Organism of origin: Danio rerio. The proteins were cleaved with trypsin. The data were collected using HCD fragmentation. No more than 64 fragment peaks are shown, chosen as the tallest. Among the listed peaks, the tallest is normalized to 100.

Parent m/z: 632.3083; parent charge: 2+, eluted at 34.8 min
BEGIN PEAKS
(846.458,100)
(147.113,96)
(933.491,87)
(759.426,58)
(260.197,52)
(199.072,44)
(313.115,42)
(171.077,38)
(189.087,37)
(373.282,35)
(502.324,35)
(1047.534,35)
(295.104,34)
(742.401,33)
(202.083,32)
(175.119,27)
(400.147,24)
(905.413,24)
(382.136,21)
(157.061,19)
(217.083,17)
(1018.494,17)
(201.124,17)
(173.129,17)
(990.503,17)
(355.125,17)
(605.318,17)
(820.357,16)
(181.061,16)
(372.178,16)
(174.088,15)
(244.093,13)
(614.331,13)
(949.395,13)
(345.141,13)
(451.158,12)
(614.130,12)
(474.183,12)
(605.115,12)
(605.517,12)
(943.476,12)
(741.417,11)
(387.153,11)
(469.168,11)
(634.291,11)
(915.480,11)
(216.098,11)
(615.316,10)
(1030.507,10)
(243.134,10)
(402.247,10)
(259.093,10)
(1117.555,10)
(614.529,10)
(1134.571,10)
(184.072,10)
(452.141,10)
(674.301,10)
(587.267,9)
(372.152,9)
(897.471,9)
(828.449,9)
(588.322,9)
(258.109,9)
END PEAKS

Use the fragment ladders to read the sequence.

At charge 2+, a precursor m/z of 632.3083 gives a neutral mass of 1262.602 Da.

We read the y series from the C-terminus, starting from water plus a proton (19.018):
y1 147.113: +128.095 = K
y2 260.197: +113.084 = L/I
y3 373.282: +113.085 = L/I
y4 502.324: +129.042 = E
y6 759.426: +257.102 = a gap, perhaps A + W, or E + Q
y7 846.458: +87.032 = S
y8 933.491: +87.033 = S
y9 1047.534: +114.043 = N
y10 1134.571: +87.037 = S
Beyond the last y ion, up to the whole peptide (MH+): 129.04 = E

The steps fix ESNSS[257.102 Da]ELLK, where a mass stands for residues that they leave open. Mass does not tell L from I, so L stands for either.

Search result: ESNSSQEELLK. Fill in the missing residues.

The gap of 257.102 is QE, calculated 257.101.
Whole peptide: calculated 1262.599 Da, measured 1262.602.

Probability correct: 99%
Marked peaks:
mz,ion
147.11,y1
174.09,internal SN-CO
184.07,internal SN-H2O
189.09,a2
199.07,b2-H2O
202.08,internal SN
216.10,internal SQ
217.08,b2
243.13,internal EL
258.11,internal QE
259.09,internal EE
260.20,y2
313.12,b3-H2O
345.14,internal SQE
372.18,internal EEL
373.28,y3
387.15,internal QEE
400.15,b4-H2O
474.18,internal SQEE
502.32,y4
741.42,y6-H2O
742.40,y6-NH3
759.43,y6
828.45,y7-H2O
846.46,y7
915.48,y8-H2O
933.49,y8
1030.51,y9-NH3
1047.53,y9
1134.57,y10